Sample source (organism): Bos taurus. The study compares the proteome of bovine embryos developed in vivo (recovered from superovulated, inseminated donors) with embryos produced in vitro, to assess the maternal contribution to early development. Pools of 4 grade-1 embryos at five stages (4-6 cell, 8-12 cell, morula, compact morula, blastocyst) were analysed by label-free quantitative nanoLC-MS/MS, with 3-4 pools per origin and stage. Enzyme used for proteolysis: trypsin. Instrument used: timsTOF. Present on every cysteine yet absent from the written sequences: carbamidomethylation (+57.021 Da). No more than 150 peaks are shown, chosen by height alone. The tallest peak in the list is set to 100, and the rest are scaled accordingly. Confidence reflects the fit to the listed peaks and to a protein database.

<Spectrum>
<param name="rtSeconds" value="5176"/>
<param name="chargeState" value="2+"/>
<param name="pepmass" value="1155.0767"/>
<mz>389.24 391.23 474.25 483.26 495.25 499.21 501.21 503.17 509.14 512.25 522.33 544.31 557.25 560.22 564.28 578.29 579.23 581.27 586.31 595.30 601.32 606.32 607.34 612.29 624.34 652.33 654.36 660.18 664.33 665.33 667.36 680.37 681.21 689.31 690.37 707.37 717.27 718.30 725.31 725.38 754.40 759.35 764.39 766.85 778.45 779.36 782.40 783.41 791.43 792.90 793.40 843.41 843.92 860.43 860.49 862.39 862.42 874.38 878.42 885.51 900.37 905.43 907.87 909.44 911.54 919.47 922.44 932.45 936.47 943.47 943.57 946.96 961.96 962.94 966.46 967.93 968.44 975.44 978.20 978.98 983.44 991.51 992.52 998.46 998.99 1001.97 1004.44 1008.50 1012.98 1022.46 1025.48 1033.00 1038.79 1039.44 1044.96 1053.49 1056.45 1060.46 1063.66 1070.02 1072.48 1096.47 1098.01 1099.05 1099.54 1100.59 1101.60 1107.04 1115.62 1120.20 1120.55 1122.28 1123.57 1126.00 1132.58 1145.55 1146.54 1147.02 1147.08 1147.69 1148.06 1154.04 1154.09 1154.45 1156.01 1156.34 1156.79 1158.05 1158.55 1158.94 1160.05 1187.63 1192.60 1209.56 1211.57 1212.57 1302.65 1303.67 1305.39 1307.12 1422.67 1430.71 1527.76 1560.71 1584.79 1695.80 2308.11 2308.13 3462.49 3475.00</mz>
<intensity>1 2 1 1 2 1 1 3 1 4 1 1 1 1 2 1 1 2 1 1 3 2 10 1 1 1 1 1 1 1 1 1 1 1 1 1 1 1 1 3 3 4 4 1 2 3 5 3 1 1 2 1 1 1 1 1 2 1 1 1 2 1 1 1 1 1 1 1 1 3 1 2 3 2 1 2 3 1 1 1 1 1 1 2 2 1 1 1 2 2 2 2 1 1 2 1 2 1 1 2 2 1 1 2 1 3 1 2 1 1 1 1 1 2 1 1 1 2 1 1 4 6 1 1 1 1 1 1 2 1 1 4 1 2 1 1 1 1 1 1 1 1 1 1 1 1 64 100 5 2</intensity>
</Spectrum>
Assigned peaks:
- y3, 389.24
- b5-H2O, 606.32
- y5, 607.34
- b5, 624.34
- b6-H2O, 707.37
- b6, 725.38
- y15²⁺, 764.39
- b7, 782.40
- b7 13C, 783.41
- y16²⁺, 792.90
- y16²⁺ 13C, 793.40
- y17²⁺, 843.41
- b9, 936.47
- y19²⁺, 943.47
- y10, 1100.59
- y11, 1187.63
- b12, 1209.56
- y12, 1302.65
- y14, 1430.71
- y15, 1527.76
- y16, 1584.79
ID: IFYSITGPGADSPPEGIFAIEK (90%)
Chemical formula: C108H161N23O33; Calculated mass: 2308.1627 Da; Precursor error: -10.3 ppm; Matched intensity: 13%; Bonds covered: 11 of 21; Observed mass: 2308.139 Da